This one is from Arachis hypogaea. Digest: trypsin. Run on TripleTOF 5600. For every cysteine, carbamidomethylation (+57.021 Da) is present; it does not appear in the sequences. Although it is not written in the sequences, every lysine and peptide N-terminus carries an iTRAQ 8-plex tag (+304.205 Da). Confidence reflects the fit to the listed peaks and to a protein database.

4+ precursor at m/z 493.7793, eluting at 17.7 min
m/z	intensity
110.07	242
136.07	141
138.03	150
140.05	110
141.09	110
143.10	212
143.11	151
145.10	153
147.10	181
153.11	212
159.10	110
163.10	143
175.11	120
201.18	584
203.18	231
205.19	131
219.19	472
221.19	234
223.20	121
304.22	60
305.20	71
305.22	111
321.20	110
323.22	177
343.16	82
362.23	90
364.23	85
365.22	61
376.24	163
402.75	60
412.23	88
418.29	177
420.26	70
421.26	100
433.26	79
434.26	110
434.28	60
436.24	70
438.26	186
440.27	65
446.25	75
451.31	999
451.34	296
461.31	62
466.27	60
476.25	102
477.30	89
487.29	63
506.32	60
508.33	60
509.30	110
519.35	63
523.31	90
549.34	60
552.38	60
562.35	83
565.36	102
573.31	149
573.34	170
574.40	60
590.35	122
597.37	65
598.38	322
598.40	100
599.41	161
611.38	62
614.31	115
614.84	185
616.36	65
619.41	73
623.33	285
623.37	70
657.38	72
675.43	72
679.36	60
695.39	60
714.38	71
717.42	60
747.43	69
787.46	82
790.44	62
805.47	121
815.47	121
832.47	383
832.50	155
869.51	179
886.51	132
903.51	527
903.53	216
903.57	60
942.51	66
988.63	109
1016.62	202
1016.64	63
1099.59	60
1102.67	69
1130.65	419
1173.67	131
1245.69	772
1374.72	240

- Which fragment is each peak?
  y(1) +K = 451.31; y(2) +F = 598.38; b(1) +E = 434.26; b(2) +R = 590.35; b(4) +LE = 832.47; b(5) +A = 903.51; b(6) +I = 1016.62; b(7) +N = 1130.65; b(8) +D = 1245.69; b(8)^2 = 623.33; b(9) +E = 1374.72; y(1)-NH3 = 434.28; b(2)-NH3 = 573.34; b(4)-NH3 = 815.47; b(5)-NH3 = 886.51; b(8)-NH3^2 = 614.84; b(9)-NH3^2 = 679.36; a(2) = 562.35; a(3) = 675.43; IND internal = 343.16

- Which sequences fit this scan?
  {"ERLEAINDEFK": "99%"}

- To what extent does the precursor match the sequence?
  The expected m/z is 493.7794, making the error -0.3 ppm.

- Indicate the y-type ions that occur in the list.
  y1 and y2.